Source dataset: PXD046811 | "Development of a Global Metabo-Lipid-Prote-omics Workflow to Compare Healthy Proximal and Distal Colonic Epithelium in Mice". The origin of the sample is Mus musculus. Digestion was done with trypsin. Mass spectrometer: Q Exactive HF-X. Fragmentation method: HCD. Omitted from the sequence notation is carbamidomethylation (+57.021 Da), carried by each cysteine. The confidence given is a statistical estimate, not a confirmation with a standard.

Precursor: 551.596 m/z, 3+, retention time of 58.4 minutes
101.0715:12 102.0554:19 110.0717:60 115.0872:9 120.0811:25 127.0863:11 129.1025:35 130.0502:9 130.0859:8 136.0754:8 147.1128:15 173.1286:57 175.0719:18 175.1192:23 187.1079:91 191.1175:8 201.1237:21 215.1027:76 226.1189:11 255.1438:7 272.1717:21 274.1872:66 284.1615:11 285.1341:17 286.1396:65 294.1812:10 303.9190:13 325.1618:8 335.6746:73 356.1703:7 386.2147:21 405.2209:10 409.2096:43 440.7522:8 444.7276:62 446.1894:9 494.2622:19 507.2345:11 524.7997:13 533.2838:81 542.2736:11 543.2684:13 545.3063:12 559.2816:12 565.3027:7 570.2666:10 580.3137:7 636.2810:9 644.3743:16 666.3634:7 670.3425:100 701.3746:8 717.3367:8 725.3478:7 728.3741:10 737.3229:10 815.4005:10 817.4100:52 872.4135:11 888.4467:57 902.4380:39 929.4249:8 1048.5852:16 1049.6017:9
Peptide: KCSEVAQLTEGMSGR
Conf.: 90%
Other possibilities: none close
PTMs: only the fixed ones
Chemical formula: C65H113N21O25S2
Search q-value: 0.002
Taxon: Mus musculus
Order not shown by the fragments: K1-L8, G11-G14
Assignments:
- y1, 175.1192
- E immonium, 102.0554
- Q immonium, 101.0715
- y5, 507.2345
- y7, 737.3229
- y6, 636.2810